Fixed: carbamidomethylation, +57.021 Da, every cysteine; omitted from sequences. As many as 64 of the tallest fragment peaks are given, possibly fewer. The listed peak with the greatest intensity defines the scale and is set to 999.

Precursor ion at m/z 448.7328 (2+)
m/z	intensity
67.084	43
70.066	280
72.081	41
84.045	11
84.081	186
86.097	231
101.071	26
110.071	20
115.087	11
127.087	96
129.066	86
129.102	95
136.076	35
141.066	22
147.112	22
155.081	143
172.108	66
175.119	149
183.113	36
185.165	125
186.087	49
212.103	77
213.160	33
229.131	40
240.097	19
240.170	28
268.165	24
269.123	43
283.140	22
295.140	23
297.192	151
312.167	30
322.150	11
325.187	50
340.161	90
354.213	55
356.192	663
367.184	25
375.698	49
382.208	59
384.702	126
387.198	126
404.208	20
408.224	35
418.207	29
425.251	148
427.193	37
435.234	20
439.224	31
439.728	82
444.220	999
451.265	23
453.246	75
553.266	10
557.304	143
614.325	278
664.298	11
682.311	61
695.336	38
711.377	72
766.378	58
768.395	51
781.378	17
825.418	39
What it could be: {"AGGPGIGPDR": 0.99}
Molecular formula: C37H61N13O13; Calculated mass: 895.4512 Da; Precursor mass error: -0.1 ppm; Share of listed intensity explained: 75%; Bond coverage: 8 of 9; Species: Nezara viridula
Matched peaks:
- y1 +R, 175.119
- y3 +PD, 387.198
- y4 +G, 444.220
- y5 +I, 557.304
- y6 +G, 614.325
- y7 +P, 711.377
- y7++, 356.192
- y8 +G, 768.395
- y8++, 384.702
- y9 +G, 825.418
- b2 +AG, 129.066
- b3 +G, 186.087
- b4 +P, 283.140
- b5 +G, 340.161
- b6 +I, 453.246
- y4-NH3, 427.193
- y8-H2O++, 375.698
- y9-H2O++, 404.208
- b5-H2O, 322.150
- b6-H2O, 435.234
- a2, 101.071
- a5, 312.167
- a6, 425.251
- p-H2O++, 439.728
- internal GP-CO, 127.087
- internal GP, 155.081
- internal GGP, 212.103
- internal PGI, 268.165
- internal GGPG, 269.123
- internal GPGI, 325.187
- immonium P, 70.066
- immonium L/I, 86.097

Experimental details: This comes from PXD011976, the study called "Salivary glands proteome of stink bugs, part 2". The specimen is from Nezara viridula. Sample details: material: salivary glands; sex and stage: mature female; extract: soluble protein extract, trypsin digest. Digested with trypsin. Instrument of acquisition: Q Exactive Plus.